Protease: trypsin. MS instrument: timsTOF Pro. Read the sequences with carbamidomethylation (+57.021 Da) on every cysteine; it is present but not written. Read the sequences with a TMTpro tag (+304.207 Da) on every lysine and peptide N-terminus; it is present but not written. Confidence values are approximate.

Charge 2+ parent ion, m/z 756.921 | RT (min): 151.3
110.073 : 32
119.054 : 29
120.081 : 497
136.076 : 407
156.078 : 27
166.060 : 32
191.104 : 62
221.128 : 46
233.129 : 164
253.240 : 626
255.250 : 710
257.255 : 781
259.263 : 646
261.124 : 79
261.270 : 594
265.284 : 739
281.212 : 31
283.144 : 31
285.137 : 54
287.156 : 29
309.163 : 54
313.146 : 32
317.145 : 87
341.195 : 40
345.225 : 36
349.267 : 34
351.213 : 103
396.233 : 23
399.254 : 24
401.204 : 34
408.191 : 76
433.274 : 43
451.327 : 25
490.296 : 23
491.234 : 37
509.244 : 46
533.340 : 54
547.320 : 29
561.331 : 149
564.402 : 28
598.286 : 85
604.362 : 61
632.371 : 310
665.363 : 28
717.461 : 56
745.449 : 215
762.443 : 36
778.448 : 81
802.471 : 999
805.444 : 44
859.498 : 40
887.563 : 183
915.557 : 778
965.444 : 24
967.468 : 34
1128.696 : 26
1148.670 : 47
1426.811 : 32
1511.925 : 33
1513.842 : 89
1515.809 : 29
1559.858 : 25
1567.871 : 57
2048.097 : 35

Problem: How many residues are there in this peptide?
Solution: It contains 12 residues.

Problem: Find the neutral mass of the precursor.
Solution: Result 1511.827 Da; calc: (m/z − 1.00728) × 2.

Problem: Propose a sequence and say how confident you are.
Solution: QGAALGIPYFTA
P(correct): 0.99
Close rivals: n/a

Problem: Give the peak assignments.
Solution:
- 802.47: b6
- 915.56: b7
- 120.08: immonium F
- 136.08: immonium Y
- 632.37: b4
- 745.45: b5
- 887.56: a7
- 561.33: b3
- 598.29: y5
- 408.19: internal PYF
- 191.10: y2
- 717.46: a5
- 533.34: a3
- 433.27: b1
- 490.30: b2

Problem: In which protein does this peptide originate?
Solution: Quinone oxidoreductase (Cryz, A0A061INT9), residues 125 to 136 (other genes whose proteins hold it: 1).